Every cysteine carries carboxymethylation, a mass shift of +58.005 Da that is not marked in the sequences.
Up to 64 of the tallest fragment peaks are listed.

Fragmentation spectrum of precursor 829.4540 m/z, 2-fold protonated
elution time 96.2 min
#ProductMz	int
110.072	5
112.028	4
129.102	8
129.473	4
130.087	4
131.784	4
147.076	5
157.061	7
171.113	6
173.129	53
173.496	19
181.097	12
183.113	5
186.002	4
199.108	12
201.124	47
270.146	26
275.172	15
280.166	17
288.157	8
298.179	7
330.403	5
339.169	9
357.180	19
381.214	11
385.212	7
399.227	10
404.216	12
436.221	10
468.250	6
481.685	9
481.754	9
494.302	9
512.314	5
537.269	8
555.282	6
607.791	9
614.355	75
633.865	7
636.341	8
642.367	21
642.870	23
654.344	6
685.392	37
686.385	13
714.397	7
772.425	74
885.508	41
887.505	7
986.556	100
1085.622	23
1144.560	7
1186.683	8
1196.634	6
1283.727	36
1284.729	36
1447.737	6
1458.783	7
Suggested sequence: SLSSPTVTLSAPLEGAK
Est. probability: 99%
Mods: none | Calculated mass: 1656.8934 Da | Precursor mass error: +0.0 ppm | Share of listed intensity explained: 79% | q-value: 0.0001 | Protein match: E3 ubiquitin-protein ligase NEDD4-like (NEDD4L, Q96PU5) | Measured neutral mass: 1656.893 Da | Order taken from the database: S1-L2, P12-L13, G15-K17
Labelled peaks: 129.102 = y1-H2O | 130.087 = y1-NH3 | 171.113 = internal-PT-CO | 173.129 = a2 | 181.097 = internal-PT-H2O | 183.113 = b2-H2O | 199.108 = internal-PT | 201.124 = b2 | 270.146 = b3-H2O | 275.172 = y3 | 280.166 = internal-PTV-H2O | 288.157 = b3 | 298.179 = internal-PTV | 357.180 = b4-H2O | 385.212 = internal-LSSP | 399.227 = internal-PTVT | 404.216 = y4 | 468.250 = internal-PLEGA | 512.314 = internal-PTVTL | 555.282 = b6-H2O | 614.355 = y6 | 642.367 = y13^2+ | 642.870 = y13^2+ iso1 | 654.344 = b7-H2O | 685.392 = y7 | 772.425 = y8 | 885.508 = y9 | 986.556 = y10 | 1085.622 = y11 | 1186.683 = y12 | 1283.727 = y13 | 1284.729 = y13 iso1

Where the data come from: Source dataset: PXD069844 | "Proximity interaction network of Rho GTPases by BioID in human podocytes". This sample is of Homo sapiens origin. Conditions of this sample: material: immortalized podocytes, streptavidin pulldown; treatment: BioID bait Rac1; genotype: nucleotide-free mutant. Digestion protease: trypsin. The instrument used was Orbitrap Fusion.